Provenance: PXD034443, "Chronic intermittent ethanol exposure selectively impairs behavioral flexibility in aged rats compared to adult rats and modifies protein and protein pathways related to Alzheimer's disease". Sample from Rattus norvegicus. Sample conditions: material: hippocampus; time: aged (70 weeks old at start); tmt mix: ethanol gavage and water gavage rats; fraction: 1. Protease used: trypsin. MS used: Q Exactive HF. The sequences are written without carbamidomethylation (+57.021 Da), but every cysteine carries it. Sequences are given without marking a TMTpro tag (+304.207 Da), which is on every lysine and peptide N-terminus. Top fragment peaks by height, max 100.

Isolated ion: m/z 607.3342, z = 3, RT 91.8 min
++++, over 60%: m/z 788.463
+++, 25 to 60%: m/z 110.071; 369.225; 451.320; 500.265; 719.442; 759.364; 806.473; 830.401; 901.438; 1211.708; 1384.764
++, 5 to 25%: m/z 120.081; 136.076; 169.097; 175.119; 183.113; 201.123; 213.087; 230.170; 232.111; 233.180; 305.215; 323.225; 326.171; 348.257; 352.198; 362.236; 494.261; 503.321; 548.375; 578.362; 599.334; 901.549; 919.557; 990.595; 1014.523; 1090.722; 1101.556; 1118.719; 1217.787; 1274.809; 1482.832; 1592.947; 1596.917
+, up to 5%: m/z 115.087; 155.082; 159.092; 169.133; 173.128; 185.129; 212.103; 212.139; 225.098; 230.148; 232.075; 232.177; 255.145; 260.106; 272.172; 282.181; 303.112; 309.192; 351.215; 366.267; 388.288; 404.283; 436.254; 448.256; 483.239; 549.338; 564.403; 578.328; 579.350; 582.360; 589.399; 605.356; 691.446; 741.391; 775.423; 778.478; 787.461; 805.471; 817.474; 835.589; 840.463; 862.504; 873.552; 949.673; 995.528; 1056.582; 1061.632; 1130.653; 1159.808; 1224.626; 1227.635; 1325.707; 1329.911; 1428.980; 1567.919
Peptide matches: {"GPFLSLAACVMPPR": "confident, 99%"}
Modified residues: only the fixed ones
Chemical formula: C76[13C]7H135N19[15N]2O20S2
Calculated mass: 1818.9809 Da
Error: -0.1 ppm
Share of listed intensity explained: 59%
Precursor neutral mass: 1818.981 Da
Labelled peaks:
mz,ion
120.081,imm. F
173.128,internal-LS-CO
175.119,y1
183.113,internal-LS-H2O
185.129,internal-LA
201.123,internal-LS
232.075,internal-AC
232.111,internal-CV-CO
255.145,y2-NH3
260.106,internal-CV
272.172,y2
303.112,internal-AAC
305.215,cleaved tag
351.215,y3-H2O
352.198,y3-NH3
362.236,b1
369.225,y3
483.239,y4-NH3
500.265,y4
578.362,a3
599.334,y5
691.446,a4
719.442,b4
759.364,y6
778.478,a5
788.463,b5-H2O
806.473,b5
830.401,y7
901.438,y8
901.549,b6-H2O
919.557,b6
990.595,b7
1014.523,y9
1061.632,b8
1101.556,y10